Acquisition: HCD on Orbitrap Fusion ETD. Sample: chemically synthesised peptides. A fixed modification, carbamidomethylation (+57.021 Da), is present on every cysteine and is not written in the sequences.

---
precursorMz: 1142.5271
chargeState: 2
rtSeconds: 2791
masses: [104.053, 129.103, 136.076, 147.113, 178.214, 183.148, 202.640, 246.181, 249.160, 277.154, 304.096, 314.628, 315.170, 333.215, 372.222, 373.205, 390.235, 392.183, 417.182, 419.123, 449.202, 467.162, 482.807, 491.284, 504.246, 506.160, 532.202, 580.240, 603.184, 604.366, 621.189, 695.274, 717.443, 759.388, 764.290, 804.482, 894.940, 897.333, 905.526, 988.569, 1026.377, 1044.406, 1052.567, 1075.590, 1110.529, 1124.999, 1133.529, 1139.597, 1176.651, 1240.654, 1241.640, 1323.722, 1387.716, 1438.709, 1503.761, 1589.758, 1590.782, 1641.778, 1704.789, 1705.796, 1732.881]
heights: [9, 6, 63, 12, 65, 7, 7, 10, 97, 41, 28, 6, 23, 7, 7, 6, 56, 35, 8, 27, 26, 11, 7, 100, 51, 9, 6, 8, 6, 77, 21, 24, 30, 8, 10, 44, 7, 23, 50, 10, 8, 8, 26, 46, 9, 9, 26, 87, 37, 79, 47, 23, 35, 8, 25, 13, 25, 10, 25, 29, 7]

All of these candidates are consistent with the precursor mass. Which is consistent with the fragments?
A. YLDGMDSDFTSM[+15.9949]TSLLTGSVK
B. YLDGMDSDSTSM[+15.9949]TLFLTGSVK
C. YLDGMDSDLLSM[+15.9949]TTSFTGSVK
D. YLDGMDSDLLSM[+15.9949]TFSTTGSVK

Pick A, YLDGMDSDFTSM[+15.9949]TSLLTGSVK. Matches (b and y ions) = 22 for A, 15 for B, 14 for C and 14 for D.

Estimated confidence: near certain
Ions assigned: 491.284 y5; 249.160 a2; 1139.597 y11; 1240.654 y12; 604.366 y6; 136.076 imm. Y; 390.235 y4; 905.526 y9; 1241.640 y12 M+1; 1075.590 y11-CH4SO; 804.482 y8; 277.154 b2; 1176.651 y12-CH4SO; 392.183 b3; 1387.716 y13; 717.443 y7; 1705.796 y16 M+1; 304.096 int DGM; 419.123 int DGMD; 449.202 b4; 1133.529 prec-H2O++; 1052.567 y10; 1704.789 y16; 1590.782 y15 M+1; 695.274 b6; 897.333 b8; 1323.722 y13-CH4SO; 1589.758 y15; 147.113 y1; 246.181 y2; 764.290 b7-H2O; 988.569 y10-CH4SO; 104.053 imm. M; 1110.529 prec-CH4SO++; 580.240 b5; 1044.406 b9; 417.182 int LDGM; 1026.377 b9-H2O; 333.215 y3; 372.222 y4-H2O; 373.205 y4-NH3; 129.103 y1-H2O